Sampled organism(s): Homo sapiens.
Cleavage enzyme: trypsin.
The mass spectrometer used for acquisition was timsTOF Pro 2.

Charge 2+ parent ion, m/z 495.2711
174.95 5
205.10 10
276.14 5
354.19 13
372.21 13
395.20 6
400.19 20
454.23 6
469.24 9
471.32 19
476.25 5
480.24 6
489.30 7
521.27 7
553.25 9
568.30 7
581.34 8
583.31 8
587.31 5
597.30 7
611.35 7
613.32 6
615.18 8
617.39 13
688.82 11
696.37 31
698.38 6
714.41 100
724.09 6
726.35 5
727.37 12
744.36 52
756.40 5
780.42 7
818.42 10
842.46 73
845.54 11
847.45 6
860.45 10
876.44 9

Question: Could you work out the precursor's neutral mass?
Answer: 988.528 Da, calculated as (m/z − 1.00728) × 2.

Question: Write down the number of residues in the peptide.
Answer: The peptide is 9 residues long.

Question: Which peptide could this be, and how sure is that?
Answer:
1) FGAPQKDVK, 0.95

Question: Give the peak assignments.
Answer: 714.41 (y6), 842.46 (y8), 744.36 (b7), 469.24 (PQKD internal), 489.30 (y4), 276.14 (b3), 726.35 (b7-H2O)